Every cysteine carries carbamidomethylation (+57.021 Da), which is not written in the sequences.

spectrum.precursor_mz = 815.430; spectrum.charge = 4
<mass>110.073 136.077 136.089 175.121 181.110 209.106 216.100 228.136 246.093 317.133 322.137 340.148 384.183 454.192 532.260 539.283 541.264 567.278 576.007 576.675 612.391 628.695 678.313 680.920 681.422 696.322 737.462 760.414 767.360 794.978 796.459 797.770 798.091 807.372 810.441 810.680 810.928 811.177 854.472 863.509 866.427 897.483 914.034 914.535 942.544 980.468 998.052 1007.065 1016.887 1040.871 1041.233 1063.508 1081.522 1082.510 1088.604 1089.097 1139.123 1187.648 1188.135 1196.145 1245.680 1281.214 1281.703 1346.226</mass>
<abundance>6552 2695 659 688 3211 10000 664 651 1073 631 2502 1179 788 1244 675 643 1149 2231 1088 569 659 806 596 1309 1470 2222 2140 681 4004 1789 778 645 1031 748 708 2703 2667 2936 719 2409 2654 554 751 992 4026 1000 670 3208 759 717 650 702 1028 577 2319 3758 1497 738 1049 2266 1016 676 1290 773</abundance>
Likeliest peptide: HAMNLEAVNTYEGTHDIHALILGRAITGIQ
Assignment confidence: 90%
Lower-ranked matches: -
Molecular formula: C142H228N42O44S; From protein: Glutaryl-CoA dehydrogenase, mitochondrial (GCDH, Q92947); Protein positions: 403-432; Organism: Homo sapiens
Ion assignments: 110.073 immonium H; 136.077 immonium Y; 181.110 a2; 209.106 b2; 216.100 internal NT; 228.136 internal NL; 246.093 internal MN; 317.133 internal AMN; 322.137 b3-H2O; 340.148 b3; 384.183 b7^2; 454.192 b4; 532.260 b10-H2O^2; 539.283 a5; 541.264 b10^2; 567.278 b5; 576.675 y16^3; 678.313 b6-H2O; 696.322 b6; 760.414 y21^3; 767.360 b7; 810.928 p-H2O^4; 811.177 p-NH3^4; 866.427 b8; 980.468 b9; 1063.508 b10-H2O; 1081.522 b10; 1188.135 y22-H2O^2

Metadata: In terms of species, the sample is from Homo sapiens. Dissociation method: HCD.